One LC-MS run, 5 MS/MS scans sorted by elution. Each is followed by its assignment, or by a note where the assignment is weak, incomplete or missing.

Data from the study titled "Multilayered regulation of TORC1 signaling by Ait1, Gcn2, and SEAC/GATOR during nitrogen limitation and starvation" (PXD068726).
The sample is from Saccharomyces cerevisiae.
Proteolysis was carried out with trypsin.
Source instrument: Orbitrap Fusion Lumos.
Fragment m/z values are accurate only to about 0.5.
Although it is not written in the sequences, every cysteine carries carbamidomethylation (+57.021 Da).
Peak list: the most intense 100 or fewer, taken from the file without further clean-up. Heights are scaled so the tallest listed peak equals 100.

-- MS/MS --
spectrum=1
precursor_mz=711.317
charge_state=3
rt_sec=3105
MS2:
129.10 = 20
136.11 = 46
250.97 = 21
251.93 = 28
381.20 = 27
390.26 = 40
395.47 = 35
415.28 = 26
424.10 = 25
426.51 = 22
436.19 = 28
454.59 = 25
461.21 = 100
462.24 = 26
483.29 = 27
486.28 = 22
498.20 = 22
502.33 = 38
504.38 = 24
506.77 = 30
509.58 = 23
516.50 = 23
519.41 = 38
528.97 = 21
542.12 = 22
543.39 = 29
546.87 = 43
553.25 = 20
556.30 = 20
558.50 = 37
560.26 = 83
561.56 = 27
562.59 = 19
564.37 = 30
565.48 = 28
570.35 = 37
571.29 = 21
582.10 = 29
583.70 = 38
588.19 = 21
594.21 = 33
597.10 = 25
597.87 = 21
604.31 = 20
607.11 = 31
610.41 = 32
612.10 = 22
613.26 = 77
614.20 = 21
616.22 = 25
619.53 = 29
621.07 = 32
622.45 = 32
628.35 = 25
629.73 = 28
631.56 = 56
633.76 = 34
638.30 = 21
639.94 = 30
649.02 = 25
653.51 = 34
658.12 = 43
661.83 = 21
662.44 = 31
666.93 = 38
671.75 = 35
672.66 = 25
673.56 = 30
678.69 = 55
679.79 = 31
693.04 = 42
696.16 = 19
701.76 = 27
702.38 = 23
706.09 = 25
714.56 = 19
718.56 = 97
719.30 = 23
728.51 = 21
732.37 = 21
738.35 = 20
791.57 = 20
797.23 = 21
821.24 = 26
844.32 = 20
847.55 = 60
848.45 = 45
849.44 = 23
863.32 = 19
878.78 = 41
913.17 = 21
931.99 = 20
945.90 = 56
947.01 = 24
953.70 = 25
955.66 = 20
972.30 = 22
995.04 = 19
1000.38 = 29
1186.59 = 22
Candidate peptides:
1. AAMEREQS[Phospho]DGEESAVASRK at M+1 | fairly confident, 95%
Annotation: y4 (461.21), y7 (718.56), y5 (560.26), y8 (847.55), y6 (631.56), p-H3PO4(3+) (678.69), y3 (390.26), b18(3+) (662.44), y13-H3PO4(2+) (673.56), y5-NH3 (543.39), b9-H3PO4 (1000.38), y4 isotope (462.24), b11-H3PO4 (1186.59), y1-H2O (129.10), y17(2+) (995.04)

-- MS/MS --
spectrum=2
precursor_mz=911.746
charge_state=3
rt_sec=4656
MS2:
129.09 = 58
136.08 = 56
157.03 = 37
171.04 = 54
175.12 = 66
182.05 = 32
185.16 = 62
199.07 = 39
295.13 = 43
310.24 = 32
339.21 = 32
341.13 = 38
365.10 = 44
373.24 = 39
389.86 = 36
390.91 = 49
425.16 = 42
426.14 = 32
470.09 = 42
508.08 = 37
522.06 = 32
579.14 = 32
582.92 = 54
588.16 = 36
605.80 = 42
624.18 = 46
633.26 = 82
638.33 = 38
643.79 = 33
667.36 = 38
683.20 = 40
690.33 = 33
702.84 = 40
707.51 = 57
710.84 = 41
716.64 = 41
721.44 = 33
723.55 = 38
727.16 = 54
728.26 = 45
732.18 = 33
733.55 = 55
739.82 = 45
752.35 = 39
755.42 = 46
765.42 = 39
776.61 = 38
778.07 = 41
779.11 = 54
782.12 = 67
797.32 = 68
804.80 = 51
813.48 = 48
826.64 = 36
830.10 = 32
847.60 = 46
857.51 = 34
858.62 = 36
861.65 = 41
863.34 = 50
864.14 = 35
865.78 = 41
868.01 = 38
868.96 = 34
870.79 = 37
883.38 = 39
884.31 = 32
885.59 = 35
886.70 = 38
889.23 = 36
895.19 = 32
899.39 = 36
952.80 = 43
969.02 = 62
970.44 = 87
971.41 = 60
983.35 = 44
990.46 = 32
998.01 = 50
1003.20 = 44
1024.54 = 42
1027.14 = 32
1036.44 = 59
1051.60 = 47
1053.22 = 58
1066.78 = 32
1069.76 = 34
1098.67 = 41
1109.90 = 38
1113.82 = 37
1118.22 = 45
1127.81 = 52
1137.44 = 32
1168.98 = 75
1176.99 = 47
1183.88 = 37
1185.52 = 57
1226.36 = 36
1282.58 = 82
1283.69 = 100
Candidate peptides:
1. LAPTNSGGSGGKLDDPS[Phospho]GASSYYASHR at M+1 | doubtful, 30%
2. LAPTNS[Phospho]GGSGGKLDDPSGASSYYASHR at M+1 | doubtful, 30%
3. LAPTNSGGS[Phospho]GGKLDDPSGASSYYASHR at M+1 | doubtful, 25%
Annotation (best match): y8 (970.44), y5 (633.26), y1 (175.12), b2 (185.16), y8 isotope (971.41), immonium Y (136.08), y4 (470.09), y10 (1098.67), y7 (883.38), b11 (899.39), y24(2+) (1226.36)

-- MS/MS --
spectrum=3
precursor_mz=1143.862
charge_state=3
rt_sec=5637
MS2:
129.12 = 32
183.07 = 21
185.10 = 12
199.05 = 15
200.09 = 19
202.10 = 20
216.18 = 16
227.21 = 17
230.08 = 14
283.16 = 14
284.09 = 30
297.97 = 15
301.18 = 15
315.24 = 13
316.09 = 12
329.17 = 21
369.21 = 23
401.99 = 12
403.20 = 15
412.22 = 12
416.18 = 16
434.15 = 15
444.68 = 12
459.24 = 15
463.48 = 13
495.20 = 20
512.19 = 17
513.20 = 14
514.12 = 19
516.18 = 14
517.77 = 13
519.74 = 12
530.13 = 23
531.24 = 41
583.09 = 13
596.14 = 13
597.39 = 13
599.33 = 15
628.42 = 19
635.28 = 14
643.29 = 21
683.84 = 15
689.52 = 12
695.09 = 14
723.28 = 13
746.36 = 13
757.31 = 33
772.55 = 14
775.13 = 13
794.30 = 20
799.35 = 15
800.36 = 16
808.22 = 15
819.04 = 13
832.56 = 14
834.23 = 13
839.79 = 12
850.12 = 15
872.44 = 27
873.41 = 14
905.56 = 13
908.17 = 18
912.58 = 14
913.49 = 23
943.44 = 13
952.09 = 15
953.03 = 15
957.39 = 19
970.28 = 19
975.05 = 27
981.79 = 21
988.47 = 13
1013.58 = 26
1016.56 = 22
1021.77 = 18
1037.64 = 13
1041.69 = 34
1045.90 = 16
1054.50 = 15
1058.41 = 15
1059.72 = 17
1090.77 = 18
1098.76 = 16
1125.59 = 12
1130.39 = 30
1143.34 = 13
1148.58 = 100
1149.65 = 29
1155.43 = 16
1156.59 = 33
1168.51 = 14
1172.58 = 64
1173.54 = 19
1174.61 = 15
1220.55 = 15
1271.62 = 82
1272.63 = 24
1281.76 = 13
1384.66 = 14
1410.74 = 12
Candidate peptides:
1. KADSESKSEADPEGLSNSNIVNDADNINSIS[Phospho]K at M+1 | fairly confident, 90%
2. KADSESKSEADPEGLSNSNIVNDADNINS[Phospho]ISK at M+1 | doubtful, 10%
Annotation (best match): b11 (1148.58), y12-H3PO4 (1271.62), y11-H3PO4 (1172.58), b5 (531.24), y9 (1041.69), y10 (1156.59), y7-H3PO4 (757.31), y1-H2O (129.12), b11 isotope (1149.65), y8-H3PO4 (872.44), y12-H3PO4 isotope (1272.63), b10-NH3 (1016.56), y11-H3PO4 isotope (1173.54), y5 (628.42), b2 (200.09), y2-H3PO4 (216.18), b3 (315.24), b7 (746.36)

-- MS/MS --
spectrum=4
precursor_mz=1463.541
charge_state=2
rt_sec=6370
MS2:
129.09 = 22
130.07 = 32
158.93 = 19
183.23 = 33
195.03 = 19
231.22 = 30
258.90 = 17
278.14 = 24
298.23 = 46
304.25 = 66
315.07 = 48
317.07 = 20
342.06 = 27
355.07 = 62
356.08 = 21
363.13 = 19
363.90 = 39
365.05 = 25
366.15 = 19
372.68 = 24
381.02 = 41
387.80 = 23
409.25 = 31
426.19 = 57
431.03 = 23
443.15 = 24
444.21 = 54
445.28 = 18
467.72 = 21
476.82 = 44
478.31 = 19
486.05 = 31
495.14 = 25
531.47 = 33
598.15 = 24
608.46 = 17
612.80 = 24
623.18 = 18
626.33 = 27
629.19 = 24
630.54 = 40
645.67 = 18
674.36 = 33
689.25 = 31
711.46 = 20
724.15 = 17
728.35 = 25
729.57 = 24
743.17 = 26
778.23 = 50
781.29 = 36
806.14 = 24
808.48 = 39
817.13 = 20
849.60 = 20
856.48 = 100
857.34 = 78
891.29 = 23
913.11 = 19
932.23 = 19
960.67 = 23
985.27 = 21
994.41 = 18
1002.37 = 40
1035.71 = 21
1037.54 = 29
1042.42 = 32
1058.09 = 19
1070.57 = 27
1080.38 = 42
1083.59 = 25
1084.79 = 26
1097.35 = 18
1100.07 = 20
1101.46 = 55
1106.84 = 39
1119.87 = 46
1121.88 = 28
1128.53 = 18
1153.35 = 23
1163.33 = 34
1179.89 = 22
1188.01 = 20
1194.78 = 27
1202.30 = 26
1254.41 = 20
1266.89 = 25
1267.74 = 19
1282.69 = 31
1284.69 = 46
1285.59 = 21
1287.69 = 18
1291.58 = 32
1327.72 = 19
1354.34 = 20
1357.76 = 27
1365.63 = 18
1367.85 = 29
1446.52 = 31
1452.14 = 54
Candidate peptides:
1. EENAEEDDES[Phospho]EWS[Phospho]DDEPEVVREK at M+1 | confident, 99%
Annotation: y7 (856.48), b3-H2O (355.07), b4-H2O (426.19), b4 (444.21), y11-H3PO4 (1284.69), y5 (630.54), y4 (531.47), a2 (231.22), y9-NH3 (1083.59), y1-H2O (129.09), y11-H3PO4 isotope (1285.59), y13(2+) (849.60), b7 (817.13), immonium W (158.93), b8 (932.23), b4 isotope (445.28), y11-NH3 (1365.63)

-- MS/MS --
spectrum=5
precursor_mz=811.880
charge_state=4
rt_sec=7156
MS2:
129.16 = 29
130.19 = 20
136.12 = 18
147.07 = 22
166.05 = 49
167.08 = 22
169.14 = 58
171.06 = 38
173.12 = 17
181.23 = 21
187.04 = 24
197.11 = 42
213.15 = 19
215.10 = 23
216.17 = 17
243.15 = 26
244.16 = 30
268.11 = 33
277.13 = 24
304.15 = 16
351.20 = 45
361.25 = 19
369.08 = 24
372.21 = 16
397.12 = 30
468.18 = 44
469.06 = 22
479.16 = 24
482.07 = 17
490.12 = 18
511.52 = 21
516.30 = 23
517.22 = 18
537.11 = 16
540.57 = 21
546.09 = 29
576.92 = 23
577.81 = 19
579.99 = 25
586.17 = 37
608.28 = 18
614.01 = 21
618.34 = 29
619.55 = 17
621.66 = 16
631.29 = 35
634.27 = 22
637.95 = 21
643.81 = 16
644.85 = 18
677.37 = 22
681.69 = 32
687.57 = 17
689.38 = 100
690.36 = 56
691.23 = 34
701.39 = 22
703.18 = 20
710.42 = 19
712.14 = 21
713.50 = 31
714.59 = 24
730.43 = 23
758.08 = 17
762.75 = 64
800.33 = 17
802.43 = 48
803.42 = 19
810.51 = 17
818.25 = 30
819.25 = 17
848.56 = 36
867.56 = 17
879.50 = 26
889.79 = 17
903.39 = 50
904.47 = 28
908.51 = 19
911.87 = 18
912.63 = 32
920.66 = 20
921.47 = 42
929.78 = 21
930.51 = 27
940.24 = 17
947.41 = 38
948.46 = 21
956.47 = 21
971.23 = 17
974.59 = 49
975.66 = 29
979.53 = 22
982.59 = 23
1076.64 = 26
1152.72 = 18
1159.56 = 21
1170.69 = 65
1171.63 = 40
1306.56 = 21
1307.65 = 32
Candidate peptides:
1. KGSGEDDEEETETT[Phospho]PTSTVPVATIAQETLK at M+1 | doubtful, 30%
2. KGSGEDDEEETETTPTS[Phospho]TVPVATIAQETLK at M+1 | doubtful, 25%
3. KGSGEDDEEETETTPT[Phospho]STVPVATIAQETLK at M+1 | doubtful, 15%
4. KGSGEDDEEETETTPTST[Phospho]VPVATIAQETLK at M+1 | doubtful, 10%
Annotation (best match): y6 (689.38), y11 (1170.69), b2-NH3 (169.14), y6 isotope (690.36), y8 (903.39), y9 (974.59), y7 (802.43), y11 isotope (1171.63), b9 (947.41), b8 (818.25), y5 (618.34), y9 isotope (975.66), y1-H2O (129.16), y8 isotope (904.47), y2-NH3 (243.15), y1 (147.07), y3(2+) (181.23), b9 isotope (948.46), b12 (1306.56), y18-H3PO4(2+) (920.66), y7 isotope (803.42), y3 (361.25), y11-H2O (1152.72), b8-H2O (800.33), b8 isotope (819.25)